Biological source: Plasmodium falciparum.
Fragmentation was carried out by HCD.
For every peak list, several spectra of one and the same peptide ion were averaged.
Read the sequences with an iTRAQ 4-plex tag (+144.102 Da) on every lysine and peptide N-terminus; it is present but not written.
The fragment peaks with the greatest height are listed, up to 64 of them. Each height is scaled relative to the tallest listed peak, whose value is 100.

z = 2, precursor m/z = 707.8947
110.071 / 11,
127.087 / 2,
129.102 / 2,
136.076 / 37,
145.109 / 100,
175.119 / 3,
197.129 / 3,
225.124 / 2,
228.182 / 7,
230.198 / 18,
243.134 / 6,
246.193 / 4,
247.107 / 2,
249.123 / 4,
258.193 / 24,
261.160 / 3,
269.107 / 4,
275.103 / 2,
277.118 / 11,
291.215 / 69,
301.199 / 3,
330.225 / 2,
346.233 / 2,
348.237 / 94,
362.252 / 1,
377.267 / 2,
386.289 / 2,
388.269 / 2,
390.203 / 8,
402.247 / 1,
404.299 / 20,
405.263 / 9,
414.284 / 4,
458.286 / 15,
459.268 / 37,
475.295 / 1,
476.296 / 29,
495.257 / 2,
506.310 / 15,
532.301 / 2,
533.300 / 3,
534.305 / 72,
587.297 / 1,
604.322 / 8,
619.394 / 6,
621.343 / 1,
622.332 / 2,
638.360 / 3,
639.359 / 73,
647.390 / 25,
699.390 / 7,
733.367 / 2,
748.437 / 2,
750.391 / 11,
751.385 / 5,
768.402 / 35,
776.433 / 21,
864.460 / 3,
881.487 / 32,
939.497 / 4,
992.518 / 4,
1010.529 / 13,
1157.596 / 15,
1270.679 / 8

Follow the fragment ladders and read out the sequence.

The uncharged mass of the precursor at m/z 707.8947 (2+) is 1413.775 Da.

y-ion ladder, read starting at the C-terminus, from H2O plus a proton (19.018):
y1 291.215: +272.197 = K(+144.10)
y2 348.237: +57.022 = G
y3 476.296: +128.059 = Q
y4 639.359: +163.063 = Y
y5 768.402: +129.043 = E
y6 881.487: +113.085 = L/I
y7 1010.529: +129.042 = E
y8 1157.596: +147.067 = F
From the end of the y ladder to the whole peptide (MH+): 257.19 = L/I with the terminal +144.10

From a start of one proton (1.007), the b ions read from the N-terminal end:
b1 258.193: +257.186 = L/I with the terminal +144.10
b2 405.263: +147.070 = F
b3 534.305: +129.042 = E
b4 647.390: +113.085 = L/I
b5 776.433: +129.043 = E
b6 939.497: +163.064 = Y
From the final b ion to the whole peptide (MH+ minus water): 457.27 = residues not identified by this step

The peptide comes out as IFELEYQGK, calculated mass 1413.775 Da. Telling L from I takes more than these masses.

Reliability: 99%
Peak annotations:
Y immonium	136.076
intact tag	145.109
EL-H2O internal	225.124
a1	230.198
EL internal	243.134
FE-CO internal	249.123
b1	258.193
FE internal	277.118
y1	291.215
y2-H2O	330.225
y2	348.237
a2	377.267
FEL internal	390.203
b2	405.263
y3-H2O	458.286
y3-NH3	459.268
y3	476.296
a3	506.310
b3	534.305
a4	619.394
y4-H2O	621.343
y4-NH3	622.332
y4	639.359
b4	647.390
a5	748.437
y5-H2O	750.391
y5-H2O 13C	751.385
y5	768.402
b5	776.433
y6-NH3	864.460
y6	881.487
b6	939.497
y7-H2O	992.518
y7	1010.529
y8	1157.596